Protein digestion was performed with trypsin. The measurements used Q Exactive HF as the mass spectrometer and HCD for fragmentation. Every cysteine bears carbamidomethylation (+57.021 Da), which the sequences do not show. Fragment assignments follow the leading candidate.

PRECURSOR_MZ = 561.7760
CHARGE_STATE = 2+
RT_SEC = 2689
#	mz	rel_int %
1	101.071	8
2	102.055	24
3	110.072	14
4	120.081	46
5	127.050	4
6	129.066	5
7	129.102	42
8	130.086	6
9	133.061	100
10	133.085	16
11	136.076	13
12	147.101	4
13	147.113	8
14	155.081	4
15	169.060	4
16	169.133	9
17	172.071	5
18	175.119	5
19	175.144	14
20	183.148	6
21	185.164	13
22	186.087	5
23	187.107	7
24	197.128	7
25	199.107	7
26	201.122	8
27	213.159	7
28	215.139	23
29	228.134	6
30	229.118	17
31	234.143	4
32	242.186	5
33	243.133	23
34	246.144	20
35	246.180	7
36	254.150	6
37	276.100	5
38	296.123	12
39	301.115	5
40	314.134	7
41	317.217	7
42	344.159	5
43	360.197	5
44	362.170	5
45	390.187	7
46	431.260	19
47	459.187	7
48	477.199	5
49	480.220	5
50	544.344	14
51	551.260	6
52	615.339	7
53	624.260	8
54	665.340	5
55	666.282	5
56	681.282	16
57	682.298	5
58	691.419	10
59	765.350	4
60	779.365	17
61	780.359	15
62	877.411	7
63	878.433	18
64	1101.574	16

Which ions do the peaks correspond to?
120.081 is imm(F), 133.061 is y1, 136.076 is imm(Y), 228.134 is y2-H2O, 229.118 is y2-NH3, 246.144 is y2, 254.150 is int GPV, 296.123 is b3-H2O, 314.134 is b3, 344.159 is int PTY-H2O, 362.170 is int PTY, 459.187 is b4-H2O, 477.199 is b4, 624.260 is b5, 681.282 is b6, 877.411 is b8

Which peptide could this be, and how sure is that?
DPTYFGPVLN, probability 99%

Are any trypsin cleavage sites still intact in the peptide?
It has none.